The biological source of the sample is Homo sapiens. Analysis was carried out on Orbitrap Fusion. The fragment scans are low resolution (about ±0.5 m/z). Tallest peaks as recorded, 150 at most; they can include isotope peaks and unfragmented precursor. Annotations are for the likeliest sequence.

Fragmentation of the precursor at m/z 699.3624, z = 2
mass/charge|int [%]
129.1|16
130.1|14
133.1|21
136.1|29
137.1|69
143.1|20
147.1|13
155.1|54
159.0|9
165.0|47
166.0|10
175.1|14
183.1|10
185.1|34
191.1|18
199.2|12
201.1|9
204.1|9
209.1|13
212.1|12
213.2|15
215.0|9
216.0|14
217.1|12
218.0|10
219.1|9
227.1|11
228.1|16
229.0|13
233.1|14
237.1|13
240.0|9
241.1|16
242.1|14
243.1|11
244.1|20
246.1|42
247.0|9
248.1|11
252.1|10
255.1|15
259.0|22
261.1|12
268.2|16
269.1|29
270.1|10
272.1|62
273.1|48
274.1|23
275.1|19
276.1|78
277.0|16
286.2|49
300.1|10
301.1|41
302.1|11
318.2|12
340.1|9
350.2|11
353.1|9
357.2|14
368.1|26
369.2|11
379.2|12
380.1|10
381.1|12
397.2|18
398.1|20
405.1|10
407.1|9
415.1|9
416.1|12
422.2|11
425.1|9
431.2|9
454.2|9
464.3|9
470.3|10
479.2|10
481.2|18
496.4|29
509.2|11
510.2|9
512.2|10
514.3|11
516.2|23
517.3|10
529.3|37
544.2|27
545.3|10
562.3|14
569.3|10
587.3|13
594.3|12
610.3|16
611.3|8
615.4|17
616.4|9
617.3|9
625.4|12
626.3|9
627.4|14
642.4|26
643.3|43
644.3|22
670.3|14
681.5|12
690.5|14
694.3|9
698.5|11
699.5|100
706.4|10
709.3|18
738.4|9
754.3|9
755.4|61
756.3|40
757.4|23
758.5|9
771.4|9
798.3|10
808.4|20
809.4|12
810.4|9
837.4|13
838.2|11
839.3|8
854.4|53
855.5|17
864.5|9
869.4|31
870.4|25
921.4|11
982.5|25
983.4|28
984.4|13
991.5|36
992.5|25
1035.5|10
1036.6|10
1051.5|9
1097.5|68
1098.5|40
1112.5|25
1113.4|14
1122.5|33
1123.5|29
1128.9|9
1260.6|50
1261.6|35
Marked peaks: 276.1 -> b2 | 137.1 -> y1-H2O | 755.4 -> y6 | 155.1 -> y1 | 854.4 -> y7 | 286.2 -> y2 | 643.3 -> b5 | 529.3 -> y4 | 991.5 -> y8 | 1122.5 -> y9 | 869.4 -> b7 | 496.4 -> y8++ | 1123.5 -> y9 M+1 | 983.4 -> b8 | 544.2 -> b4 | 642.4 -> y5 | 992.5 -> y8 M+1 | 1112.5 -> b9 | 516.2 -> a4 | 259.0 -> b2-NH3 | 644.3 -> b5 M+1 | 398.1 -> y3-NH3 | 397.2 -> y3-H2O | 855.5 -> y7 M+1 | 268.2 -> y2-H2O | 1113.4 -> b9 M+1 | 690.5 -> precursor-H2O++ | 837.4 -> y7-NH3 | 984.4 -> b8 M+1 | 379.2 -> a3 | 248.1 -> a2 | 545.3 -> b4 M+1 | 512.2 -> y4-NH3 | 407.1 -> b3 | 415.1 -> y3 | 738.4 -> y6-NH3 or b6-H2O
Assignment: FQMHVLLNEMK[Label:13C(6)15N(2)] - 99%
PTMs: a heavy SILAC label on K11
Molecular formula: C56[13C]6H100N14[15N]2O16S2
Calculated mass: 1396.7087 Da
Mass error: +1.1 ppm
Share of listed intensity explained: 34%
Protein: AMP deaminase 2 (AMPD2, Q01433)
Location: 332-342
Order taken from the database: F1-Q2